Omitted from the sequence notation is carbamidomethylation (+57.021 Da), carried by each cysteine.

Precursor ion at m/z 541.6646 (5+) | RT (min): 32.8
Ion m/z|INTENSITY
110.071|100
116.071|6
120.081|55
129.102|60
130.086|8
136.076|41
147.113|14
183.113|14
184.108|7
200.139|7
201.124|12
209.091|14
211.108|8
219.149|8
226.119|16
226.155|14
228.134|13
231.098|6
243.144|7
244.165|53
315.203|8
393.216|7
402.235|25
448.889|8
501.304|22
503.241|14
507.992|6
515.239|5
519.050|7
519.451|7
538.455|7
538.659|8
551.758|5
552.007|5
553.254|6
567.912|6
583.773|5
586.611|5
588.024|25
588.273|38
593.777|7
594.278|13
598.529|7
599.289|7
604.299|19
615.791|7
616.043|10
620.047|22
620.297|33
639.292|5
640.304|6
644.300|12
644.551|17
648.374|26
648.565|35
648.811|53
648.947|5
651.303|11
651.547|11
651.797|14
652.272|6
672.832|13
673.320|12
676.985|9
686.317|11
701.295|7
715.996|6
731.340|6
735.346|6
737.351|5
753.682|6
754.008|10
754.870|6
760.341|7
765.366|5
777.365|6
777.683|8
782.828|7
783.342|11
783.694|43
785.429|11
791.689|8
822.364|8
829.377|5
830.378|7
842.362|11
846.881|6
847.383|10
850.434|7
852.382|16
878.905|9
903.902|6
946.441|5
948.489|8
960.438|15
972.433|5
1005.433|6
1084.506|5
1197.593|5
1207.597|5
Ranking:
  INKPRAEDSGEYHCVYHFVSAPK (99%)
Modified residues: only the fixed ones; Theoretical neutral mass: 2703.2864 Da; Cleavages seen: 17 of 22; Neutral mass: 2703.287 Da
Fragment matches: 110.071 (Imm-H); 120.081 (Imm-F); 129.102 (y1-H2O); 130.086 (y1-NH3); 136.076 (Imm-Y); 147.113 (y1); 200.139 (a2); 211.108 (b2-NH3); 226.155 (y2-H2O); 228.134 (b2); 243.144 (int. NK); 244.165 (y2); 315.203 (y3); 393.216 (y7^2); 402.235 (y4); 448.889 (y11^3); 501.304 (y5); 503.241 (y12^3); 519.050 (y22^5); 553.254 (b14^3); 594.278 (y15^3); 599.289 (b11^2); 604.299 (y10^2); 648.374 (y6); 672.832 (y11^2); 686.317 (b17^3); 735.346 (b18^3); 783.694 (y20^3); 785.429 (y7); 829.377 (b14^2); 847.383 (y14^2); 878.905 (b15^2); 948.489 (y8); 960.438 (b16^2); 1197.593 (b11); 1207.597 (y10)

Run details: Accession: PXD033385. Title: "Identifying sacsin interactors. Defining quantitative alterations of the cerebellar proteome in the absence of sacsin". Organisms in this study: Homo sapiens and Mus musculus. The sample was digested using trypsin. Fragmentation: HCD.